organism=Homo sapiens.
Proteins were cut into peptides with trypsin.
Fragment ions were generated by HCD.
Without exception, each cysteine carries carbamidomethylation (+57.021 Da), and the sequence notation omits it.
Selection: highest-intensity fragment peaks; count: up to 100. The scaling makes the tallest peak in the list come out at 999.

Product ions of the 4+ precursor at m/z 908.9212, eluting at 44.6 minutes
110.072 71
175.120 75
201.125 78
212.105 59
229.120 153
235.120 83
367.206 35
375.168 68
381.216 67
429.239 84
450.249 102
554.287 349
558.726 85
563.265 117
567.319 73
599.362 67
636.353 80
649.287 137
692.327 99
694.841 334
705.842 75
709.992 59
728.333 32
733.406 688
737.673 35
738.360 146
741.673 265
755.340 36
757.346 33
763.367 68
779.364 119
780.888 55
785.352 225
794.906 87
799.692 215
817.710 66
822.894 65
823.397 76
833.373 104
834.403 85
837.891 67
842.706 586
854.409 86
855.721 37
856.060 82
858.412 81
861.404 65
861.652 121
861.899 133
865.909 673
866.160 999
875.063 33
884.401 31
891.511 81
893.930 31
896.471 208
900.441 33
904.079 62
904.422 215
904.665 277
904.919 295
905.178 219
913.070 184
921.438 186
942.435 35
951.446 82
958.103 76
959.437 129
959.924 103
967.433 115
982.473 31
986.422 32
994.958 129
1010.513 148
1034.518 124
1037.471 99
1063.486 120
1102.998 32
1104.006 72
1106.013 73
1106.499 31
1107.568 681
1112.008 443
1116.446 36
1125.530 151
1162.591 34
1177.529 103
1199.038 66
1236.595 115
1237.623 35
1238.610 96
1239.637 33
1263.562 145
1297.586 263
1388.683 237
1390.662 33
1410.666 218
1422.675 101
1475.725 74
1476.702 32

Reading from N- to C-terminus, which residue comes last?
Arginine (R)

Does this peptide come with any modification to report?
Modifications to report: none.

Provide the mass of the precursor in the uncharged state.
Taking the proton mass 1.00728 off the m/z and then multiplying by 4 gives 3631.656 Da.

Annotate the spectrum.
175.120 y1, 450.249 y3, 636.353 y5, 733.406 y6, 367.206 y6++, 896.471 y7, 1010.513 y8, 1107.568 y9, 554.287 y9++, 1236.595 y10, 1422.675 y12, 837.891 y14++, 959.437 y17++, 994.958 y18++, 1063.486 y19++, 1112.008 y20++, 741.673 y20+++, 779.364 y21+++, 817.710 y22+++, 884.401 y24+++, 865.909 y32++++, 755.340 b7, 854.409 b8, 982.473 b10, 1297.586 b13, 649.287 b13++, 1410.666 b14, 705.842 b14++, 822.894 b16++, 858.412 b17++, 1037.471 b21++, 1106.013 b22++, 737.673 b22+++, 1199.038 b24++, 799.692 b24+++, 1263.562 b25++, 842.706 b25+++, 875.063 b26+++, 913.070 b27+++, 967.433 b28+++, 986.422 y18-NH3++, 1102.998 y20-H2O++, 904.422 precursor-H2O++++, 904.665 precursor-NH3++++, 201.125 int EV-CO, 212.105 int PN, 229.120 int EV, 235.120 int PH, 375.168 int PNY, 110.072 immonium H, 823.397 b16++ isotope, 866.160 y32++++ isotope, 904.919 precursor-NH3++++ isotope

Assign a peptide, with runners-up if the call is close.
GDPAREEVAGAEDLPHAGGEDHGEEPNYPSVFQR 99%